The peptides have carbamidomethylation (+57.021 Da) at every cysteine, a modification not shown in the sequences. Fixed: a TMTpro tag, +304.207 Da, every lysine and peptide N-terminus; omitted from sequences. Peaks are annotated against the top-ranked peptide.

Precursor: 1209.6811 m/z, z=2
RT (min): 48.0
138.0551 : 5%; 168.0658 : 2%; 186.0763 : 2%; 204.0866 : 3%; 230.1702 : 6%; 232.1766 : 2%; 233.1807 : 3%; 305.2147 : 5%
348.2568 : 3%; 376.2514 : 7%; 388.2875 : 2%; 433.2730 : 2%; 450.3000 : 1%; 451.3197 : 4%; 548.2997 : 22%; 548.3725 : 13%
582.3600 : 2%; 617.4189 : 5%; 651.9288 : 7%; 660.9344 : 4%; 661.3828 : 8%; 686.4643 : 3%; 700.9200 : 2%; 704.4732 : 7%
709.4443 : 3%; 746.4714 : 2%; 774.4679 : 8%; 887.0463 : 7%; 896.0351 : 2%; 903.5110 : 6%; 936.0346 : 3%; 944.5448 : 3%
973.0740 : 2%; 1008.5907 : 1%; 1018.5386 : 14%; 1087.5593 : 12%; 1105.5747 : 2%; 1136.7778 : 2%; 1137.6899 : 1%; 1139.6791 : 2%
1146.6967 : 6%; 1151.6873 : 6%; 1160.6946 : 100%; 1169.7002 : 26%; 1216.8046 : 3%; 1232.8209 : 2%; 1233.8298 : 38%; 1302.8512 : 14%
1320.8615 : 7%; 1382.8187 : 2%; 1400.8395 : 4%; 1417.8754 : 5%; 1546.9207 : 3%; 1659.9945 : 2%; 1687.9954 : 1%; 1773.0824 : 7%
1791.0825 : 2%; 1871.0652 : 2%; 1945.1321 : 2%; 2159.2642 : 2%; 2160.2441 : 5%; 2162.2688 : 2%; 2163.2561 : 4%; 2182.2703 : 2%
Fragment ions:
451.3197 → y1
548.3725 → y2
704.4732 → y3
1136.7778 → y4
1233.8298 → y5
1400.8395 → y6
700.9200 → y6 2+
1871.0652 → y10
936.0346 → y10 2+
376.2514 → b1
433.2730 → b2
548.2997 → b3
661.3828 → b4
774.4679 → b5
903.5110 → b6
1018.5386 → b7
686.4643 → y3-H2O
1216.8046 → y5-NH3
1302.8512 → y6-H3PO4
1382.8187 → y6-H2O
651.9288 → y6-H3PO4 2+
1417.8754 → y7-H3PO4
709.4443 → y7-H3PO4 2+
1546.9207 → y8-H3PO4
1659.9945 → y9-H3PO4
1773.0824 → y10-H3PO4
887.0463 → y10-H3PO4 2+
1945.1321 → y12-H3PO4
973.0740 → y12-H3PO4 2+
1087.5593 → b8-H3PO4
348.2568 → a1
746.4714 → a5
1160.6946 → prec-H3PO4 2+
305.2147 → tag ion
Proposed peptide: AGDLLEDS[Phospho]PKRPK
Assignment confidence: secure
Molecular formula: C85[13C]21H180N21[15N]6O33P
Explained intensity: 74%
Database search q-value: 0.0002
Protein match: Hepatoma-derived growth factor (HDGF, P51858)
Residues: 158-170
Taxon: Homo sapiens
Precursor neutral mass: 2417.348 Da

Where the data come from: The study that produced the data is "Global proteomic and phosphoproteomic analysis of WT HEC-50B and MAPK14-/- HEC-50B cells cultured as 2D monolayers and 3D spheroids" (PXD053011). Species of origin: Homo sapiens. Recorded for this sample: strain: HEC-50B; material: cells; time: 12 days culture; extract: phosphopeptides (Fe-NTA enrichment); mixed conditions: wild type and MAPK14 knockout, 2D monolayer and 3D spheroid; fraction: 3. The proteins had been digested by trypsin. Run on Orbitrap Exploris 480, fragmented with HCD.